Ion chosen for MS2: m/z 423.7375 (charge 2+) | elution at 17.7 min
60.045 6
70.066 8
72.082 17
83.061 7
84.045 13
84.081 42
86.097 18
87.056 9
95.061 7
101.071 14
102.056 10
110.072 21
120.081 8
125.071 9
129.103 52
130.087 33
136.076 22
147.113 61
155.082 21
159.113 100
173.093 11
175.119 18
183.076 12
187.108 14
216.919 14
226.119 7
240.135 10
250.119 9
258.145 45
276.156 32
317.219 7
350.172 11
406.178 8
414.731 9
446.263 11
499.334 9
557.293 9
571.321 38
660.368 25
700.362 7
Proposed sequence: SVLRDEK 90%
Modified residues: none
Elemental formula: C35H63N11O13
Theoretical neutral mass: 845.4607 Da
Mass error: -0.3 ppm
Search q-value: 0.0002
Neutral mass: 845.460 Da
Labelled peaks:
ion	m/z
y1	147.113
y2	276.156
y5	660.368
b2	187.108
b5	571.321
b6	700.362
y1-18	129.103
y1-17	130.087
y2-18	258.145
a1	60.045
a2	159.113
precursor-18^2	414.731
immonium V	72.082
immonium E-18	84.045
immonium K-17	84.081
immonium L/I	86.097
immonium E	102.056

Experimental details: Source species: Mus musculus. Sample conditions: strain: C57BL/6; material: jejunum enterocytes. Protein digestion was performed with trypsin. Method used for fragmentation: HCD.